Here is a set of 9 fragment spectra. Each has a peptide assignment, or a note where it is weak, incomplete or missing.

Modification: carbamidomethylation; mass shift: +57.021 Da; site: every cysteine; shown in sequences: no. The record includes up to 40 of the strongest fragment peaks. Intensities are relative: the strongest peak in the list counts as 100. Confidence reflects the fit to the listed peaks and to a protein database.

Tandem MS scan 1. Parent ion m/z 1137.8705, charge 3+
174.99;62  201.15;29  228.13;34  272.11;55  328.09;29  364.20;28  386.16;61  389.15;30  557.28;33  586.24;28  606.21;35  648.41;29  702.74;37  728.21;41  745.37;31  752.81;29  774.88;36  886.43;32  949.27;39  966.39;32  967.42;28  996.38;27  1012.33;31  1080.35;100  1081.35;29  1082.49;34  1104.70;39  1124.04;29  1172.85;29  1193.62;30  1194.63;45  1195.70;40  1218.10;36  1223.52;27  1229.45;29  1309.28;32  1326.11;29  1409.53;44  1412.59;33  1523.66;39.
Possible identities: unassigned

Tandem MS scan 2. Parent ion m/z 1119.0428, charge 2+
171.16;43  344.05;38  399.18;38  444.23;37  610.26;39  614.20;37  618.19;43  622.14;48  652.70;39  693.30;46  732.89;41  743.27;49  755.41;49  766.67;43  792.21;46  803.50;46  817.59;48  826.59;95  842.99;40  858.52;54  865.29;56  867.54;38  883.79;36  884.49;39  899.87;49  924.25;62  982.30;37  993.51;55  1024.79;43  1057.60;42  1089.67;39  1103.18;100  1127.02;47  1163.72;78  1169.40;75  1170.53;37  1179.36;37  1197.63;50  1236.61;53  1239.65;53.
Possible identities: unidentified

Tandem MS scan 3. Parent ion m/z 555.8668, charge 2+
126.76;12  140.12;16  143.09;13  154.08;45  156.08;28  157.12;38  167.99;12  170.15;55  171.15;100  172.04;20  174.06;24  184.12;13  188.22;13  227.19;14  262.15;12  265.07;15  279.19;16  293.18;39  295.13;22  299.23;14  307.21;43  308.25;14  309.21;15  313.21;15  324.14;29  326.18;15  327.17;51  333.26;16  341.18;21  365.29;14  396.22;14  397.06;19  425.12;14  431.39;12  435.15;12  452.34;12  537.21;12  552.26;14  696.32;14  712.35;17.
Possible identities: unknown

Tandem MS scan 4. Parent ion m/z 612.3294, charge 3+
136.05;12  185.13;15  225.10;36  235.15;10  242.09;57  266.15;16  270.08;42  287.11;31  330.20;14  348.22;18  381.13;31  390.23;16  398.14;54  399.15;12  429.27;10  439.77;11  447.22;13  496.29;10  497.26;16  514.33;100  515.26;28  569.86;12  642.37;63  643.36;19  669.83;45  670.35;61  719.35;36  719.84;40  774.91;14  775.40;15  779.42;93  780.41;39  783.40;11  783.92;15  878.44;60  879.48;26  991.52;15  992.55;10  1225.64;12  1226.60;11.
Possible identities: unassigned

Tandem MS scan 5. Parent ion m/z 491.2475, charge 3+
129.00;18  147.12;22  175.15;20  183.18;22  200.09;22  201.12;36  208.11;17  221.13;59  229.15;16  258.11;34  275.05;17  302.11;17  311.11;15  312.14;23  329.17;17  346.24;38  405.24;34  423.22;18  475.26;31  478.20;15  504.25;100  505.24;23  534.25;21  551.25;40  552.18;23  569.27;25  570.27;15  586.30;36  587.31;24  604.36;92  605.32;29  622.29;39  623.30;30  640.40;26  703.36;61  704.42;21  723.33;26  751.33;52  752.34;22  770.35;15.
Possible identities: unassigned

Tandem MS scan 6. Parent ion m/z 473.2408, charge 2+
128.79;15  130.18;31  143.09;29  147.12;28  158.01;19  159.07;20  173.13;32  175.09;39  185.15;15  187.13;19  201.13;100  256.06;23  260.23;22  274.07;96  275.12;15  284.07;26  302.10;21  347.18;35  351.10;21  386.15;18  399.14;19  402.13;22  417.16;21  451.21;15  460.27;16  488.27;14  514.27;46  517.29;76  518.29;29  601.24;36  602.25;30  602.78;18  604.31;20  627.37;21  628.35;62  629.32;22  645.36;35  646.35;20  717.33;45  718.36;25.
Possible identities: unidentified

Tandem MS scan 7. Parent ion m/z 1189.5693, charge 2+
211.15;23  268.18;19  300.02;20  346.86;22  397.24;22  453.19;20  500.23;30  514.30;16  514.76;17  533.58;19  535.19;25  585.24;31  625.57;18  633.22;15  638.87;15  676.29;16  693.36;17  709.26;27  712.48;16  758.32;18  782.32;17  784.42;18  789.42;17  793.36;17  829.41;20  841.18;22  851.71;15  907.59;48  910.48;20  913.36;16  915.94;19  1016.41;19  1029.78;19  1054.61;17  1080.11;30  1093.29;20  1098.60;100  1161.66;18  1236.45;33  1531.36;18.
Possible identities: unidentified

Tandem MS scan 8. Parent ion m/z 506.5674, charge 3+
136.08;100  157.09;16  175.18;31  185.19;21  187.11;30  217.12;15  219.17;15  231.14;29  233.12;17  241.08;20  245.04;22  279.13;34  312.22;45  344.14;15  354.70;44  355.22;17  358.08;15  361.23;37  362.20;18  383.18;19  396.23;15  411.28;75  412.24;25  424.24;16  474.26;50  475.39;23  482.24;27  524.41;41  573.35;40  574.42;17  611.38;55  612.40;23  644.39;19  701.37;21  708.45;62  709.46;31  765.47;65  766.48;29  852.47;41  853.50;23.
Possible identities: not identified

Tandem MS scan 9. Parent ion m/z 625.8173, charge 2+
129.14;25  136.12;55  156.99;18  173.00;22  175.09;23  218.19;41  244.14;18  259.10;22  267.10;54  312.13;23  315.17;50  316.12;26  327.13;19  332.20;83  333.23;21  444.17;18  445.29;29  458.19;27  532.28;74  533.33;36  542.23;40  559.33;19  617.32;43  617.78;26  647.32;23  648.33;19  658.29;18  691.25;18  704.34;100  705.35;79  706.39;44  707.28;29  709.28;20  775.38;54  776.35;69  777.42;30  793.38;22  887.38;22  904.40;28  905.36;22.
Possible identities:
* RWDEAIAAYR [tentative, 60%]
* another sequence or form [tentative, 40%]
What each peak is: a1+ = 129.14, imm. Y = 136.12, y1-H2O+ = 156.99, y1+ = 175.09, a2+ = 315.17, b3+ = 458.19, a4+ = 559.33, y6-NH3+ = 647.32, b5+ = 658.29, y7+ = 793.38

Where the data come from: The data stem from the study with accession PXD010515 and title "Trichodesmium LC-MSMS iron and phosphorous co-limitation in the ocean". Origin (species): Trichodesmium erythraeum IMS101. Sample conditions: strain: IMS101. The protease used was trypsin. The mass spectrometer used for acquisition was Orbitrap Fusion. Fragment tolerance: 0.5 m/z.